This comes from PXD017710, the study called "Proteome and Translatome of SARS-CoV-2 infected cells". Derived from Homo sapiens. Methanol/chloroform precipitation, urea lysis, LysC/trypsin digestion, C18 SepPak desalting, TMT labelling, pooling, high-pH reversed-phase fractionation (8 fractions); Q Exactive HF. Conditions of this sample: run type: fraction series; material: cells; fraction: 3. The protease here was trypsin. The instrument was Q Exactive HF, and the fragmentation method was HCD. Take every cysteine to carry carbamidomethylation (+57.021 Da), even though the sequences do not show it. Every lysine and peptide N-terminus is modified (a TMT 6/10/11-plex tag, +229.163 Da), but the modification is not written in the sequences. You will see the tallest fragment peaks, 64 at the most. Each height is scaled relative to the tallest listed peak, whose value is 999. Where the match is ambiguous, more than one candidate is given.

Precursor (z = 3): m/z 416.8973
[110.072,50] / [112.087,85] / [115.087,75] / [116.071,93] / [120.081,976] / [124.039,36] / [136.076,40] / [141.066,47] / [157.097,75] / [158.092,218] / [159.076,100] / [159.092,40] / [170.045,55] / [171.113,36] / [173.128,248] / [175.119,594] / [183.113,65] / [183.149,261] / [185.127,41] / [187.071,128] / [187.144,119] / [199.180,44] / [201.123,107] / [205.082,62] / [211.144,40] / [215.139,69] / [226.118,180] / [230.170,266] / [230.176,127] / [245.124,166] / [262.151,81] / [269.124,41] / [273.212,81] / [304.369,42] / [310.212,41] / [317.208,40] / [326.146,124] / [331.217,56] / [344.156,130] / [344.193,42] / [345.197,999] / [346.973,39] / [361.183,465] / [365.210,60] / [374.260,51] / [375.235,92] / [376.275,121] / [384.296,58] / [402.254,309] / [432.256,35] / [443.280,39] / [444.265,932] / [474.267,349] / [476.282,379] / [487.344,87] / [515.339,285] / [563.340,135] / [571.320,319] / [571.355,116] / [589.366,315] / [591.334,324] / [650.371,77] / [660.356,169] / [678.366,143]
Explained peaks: 112.087 immonium R-NH3, 120.081 immonium F, 158.092 y(1)-NH3, 159.076 GE-CO internal, 171.113 IG internal, 175.119 y(1), 183.149 PI-CO internal, 187.071 GE internal, 211.144 PI internal, 230.170 tag ion, 344.156 y(3)-NH3, 345.197 b(1), 361.183 y(3), 444.265 b(2), 474.267 y(4), 563.340 a(3), 571.320 y(5), 591.334 b(3), 650.371 a(4), 660.356 b(4)-H2O, 678.366 b(4)
Suggested sequence: DVFSPIGER
Posterior probability: 0.99
Formula: C53[13C]4H90N13[15N]O17
Calculated mass: 1247.6713 Da
Precursor error: -1.0 ppm
Backbone bonds with an ion: 7 of 8
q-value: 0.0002
Source protein: Puromycin-sensitive aminopeptidase (NPEPPS, P55786)
Organism: Homo sapiens
Neutral mass: 1247.670 Da
Order not shown by the fragments: G7-E8